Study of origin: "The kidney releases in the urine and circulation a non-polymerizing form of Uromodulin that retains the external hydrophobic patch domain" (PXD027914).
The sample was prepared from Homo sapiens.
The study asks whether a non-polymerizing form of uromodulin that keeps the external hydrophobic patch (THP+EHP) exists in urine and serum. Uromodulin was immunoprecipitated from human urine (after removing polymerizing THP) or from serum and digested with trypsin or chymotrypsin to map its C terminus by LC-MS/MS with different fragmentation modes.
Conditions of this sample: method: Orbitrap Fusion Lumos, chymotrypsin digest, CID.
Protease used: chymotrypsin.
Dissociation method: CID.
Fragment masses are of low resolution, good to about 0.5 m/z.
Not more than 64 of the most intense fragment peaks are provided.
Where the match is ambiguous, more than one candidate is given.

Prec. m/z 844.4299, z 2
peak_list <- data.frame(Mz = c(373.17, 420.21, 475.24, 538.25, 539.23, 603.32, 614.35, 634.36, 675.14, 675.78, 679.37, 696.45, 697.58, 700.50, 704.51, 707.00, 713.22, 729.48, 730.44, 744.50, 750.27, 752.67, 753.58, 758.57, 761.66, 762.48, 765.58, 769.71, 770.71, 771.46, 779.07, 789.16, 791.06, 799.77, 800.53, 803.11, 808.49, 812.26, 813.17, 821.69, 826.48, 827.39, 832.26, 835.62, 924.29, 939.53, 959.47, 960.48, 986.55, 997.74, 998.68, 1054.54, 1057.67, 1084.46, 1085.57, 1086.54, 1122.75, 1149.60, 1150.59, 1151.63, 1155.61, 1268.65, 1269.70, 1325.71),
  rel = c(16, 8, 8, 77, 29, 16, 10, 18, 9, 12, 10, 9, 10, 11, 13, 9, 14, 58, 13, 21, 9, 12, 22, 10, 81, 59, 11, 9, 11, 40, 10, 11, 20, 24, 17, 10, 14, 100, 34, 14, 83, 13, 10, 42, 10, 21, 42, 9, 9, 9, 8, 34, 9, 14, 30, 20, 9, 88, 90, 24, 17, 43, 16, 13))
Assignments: 420.21 -> y5, 614.35 -> b6, 634.36 -> y7, 707.00 -> b14++, 729.48 -> b7, 730.44 -> b7 13C, 771.46 -> b15++, 808.49 -> b8-H2O, 826.48 -> b8, 827.39 -> b8 13C, 835.62 -> prec-H2O++, 939.53 -> b9, 959.47 -> y10, 960.48 -> y10 13C, 1054.54 -> b10, 1155.61 -> b11, 1268.65 -> b12, 1269.70 -> b12 13C, 1325.71 -> b13
Leading candidate: VRVTASDPLDTLGSEGA [99%]
Elemental formula: C70H118N20O28
Monoisotopic mass: 1686.8424 Da
Mass error: +1.7 ppm
Matched intensity: 32%
Bonds covered: 10 of 16
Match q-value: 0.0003
Measured neutral mass: 1686.845 Da
Peptide ends: one end was not made by the enzyme